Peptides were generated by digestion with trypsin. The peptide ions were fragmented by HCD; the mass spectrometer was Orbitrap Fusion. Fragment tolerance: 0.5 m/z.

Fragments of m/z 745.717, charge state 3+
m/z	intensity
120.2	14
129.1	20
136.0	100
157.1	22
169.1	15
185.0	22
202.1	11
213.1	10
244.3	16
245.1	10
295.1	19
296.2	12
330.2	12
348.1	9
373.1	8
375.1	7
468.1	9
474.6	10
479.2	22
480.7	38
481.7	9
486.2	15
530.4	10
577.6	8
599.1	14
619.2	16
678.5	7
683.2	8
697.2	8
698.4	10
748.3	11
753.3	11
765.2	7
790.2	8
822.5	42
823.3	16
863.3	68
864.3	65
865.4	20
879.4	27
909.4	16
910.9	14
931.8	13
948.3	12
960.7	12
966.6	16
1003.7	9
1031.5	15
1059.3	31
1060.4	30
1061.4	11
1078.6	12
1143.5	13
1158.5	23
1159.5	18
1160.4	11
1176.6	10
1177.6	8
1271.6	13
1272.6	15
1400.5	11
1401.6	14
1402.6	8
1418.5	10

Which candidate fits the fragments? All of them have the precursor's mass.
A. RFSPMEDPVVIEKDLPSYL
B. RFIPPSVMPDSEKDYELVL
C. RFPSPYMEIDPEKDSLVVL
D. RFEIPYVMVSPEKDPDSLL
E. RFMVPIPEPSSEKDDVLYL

(A)

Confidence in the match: secure, 99%
Peaks accounted for:
136.0	imm. Y
863.3	b7
822.5	b14++
480.7	b8++
1059.3	b9
879.4	b15++
1158.5	b10
479.2	y4
295.1	y2
1159.5	b10 M+1
966.6	y17++
619.2	b5
1271.6	b11
1400.5	b12
748.3	b6
1176.6	y10
530.4	b9++ or y9-H2O++
373.1	b3-H2O
1177.6	y10 M+1
765.2	b13++
375.1	b6++